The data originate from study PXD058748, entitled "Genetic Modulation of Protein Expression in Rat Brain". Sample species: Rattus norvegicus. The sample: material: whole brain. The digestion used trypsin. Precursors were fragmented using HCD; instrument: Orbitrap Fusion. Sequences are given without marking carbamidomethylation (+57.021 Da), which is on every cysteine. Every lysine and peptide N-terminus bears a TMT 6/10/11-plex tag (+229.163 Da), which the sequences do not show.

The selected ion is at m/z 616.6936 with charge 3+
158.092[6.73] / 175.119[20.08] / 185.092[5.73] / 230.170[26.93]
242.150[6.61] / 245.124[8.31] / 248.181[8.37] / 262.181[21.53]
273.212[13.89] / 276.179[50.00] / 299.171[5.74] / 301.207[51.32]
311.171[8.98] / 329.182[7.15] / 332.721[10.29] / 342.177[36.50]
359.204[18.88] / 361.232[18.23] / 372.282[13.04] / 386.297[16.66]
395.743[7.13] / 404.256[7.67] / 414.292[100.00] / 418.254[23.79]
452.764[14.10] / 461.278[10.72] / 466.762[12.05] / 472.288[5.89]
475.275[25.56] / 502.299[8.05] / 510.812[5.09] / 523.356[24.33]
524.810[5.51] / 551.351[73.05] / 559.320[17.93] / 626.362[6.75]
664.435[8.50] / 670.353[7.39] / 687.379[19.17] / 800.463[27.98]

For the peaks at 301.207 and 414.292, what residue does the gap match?
The gap comes to 113.085. The residue that fits is leucine or isoleucine (L/I), residue mass 113.084.

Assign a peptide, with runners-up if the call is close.
ALHLGNNVLQSLPSR
Reliability: near certain

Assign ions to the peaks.
b2 414.292, b3 551.351, b1 301.207, b3^2 276.179, y3-17 342.177, y7 800.463, whole tag 230.170, b7^2 475.275, a3 523.356, b6^2 418.254, y1 175.119, y6 687.379, y3 359.204, b5^2 361.232, y5 559.320, a2 386.297, a1 273.212, b7-17^2 466.762, b4^2 332.721, int(LQS-18) 311.171, b4 664.435, y2-17 245.124, y6-17 670.353, int(LQS) 329.182, y1-17 158.092, int(LQ) 242.150, y4 472.288, int(PS) 185.092, b8^2 524.810